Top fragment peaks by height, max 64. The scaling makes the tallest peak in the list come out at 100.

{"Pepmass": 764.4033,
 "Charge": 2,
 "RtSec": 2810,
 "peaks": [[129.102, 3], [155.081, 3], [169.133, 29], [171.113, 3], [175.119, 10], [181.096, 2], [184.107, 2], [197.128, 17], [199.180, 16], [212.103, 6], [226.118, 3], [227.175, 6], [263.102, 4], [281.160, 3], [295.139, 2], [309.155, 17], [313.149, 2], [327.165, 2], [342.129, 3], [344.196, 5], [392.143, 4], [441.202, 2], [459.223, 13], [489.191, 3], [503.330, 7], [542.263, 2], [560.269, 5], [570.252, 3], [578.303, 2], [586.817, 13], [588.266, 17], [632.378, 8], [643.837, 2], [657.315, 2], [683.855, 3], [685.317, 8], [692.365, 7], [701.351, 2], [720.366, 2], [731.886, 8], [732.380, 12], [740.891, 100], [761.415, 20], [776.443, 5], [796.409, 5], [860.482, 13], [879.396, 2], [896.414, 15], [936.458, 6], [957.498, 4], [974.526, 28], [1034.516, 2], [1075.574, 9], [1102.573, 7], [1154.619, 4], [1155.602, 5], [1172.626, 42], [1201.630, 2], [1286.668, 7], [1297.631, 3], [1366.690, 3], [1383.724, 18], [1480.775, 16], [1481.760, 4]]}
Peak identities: {"y1-H2O": 129.102, "b2": 155.081, "b3": 226.118, "b4-H2O": 309.155, "b4": 327.165, "y11": 1201.630}
Suggested sequence: GPATVDLELDALEGK
ID confidence: probable, 90%
Modified residues: none
Calculated mass: 1526.7828 Da
Intensity explained: 5%
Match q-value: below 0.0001
Observed mass: 1526.792 Da
Order not fixed by the main ion series: G1-P2, V5-K15

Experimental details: Digest: trypsin. Precursors were fragmented using HCD; instrument: Orbitrap Fusion Lumos.